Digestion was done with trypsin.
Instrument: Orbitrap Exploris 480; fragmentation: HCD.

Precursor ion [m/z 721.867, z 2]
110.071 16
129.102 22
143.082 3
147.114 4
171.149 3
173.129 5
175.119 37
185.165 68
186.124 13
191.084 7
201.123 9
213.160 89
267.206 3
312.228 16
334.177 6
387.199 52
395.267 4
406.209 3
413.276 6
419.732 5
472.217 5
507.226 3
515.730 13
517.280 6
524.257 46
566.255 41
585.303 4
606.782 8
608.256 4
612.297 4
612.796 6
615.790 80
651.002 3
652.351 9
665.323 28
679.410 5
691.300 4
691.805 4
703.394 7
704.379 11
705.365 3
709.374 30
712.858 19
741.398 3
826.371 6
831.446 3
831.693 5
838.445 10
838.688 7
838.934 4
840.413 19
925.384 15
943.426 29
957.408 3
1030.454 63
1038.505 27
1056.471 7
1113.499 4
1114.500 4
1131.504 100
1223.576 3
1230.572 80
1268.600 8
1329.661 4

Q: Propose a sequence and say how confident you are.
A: IVVTSCMGKHPDR, probability 0.99

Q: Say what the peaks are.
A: 110.071 -> H immonium, 173.129 -> int. VT-CO, 175.119 -> y1, 185.165 -> a2, 186.124 -> int. GK, 201.123 -> int. VT, 213.160 -> b2, 312.228 -> b3, 387.199 -> y3, 395.267 -> b4-H2O, 413.276 -> b4, 472.217 -> y8++, 507.226 -> y4-NH3, 515.730 -> y9++, 524.257 -> y4, 566.255 -> y10++, 585.303 -> b6-H2O, 606.782 -> y11-H2O++, 615.790 -> y11++, 652.351 -> y5, 665.323 -> y12++, 709.374 -> y6, 712.858 -> prec-H2O++, 840.413 -> y7, 943.426 -> y8, 1030.454 -> y9, 1113.499 -> y10-H2O, 1114.500 -> y10-H2O isotope, 1131.504 -> y10, 1230.572 -> y11

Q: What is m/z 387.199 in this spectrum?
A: The ion y3 gives the peak at m/z 387.199; it corresponds to the last 3 residues (PDR), charge 1+.

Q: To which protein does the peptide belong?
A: Large ribosomal subunit protein uL5 (rplE, B2UQM3), residues 36 to 48.

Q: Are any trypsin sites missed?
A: 1 missed: after K9.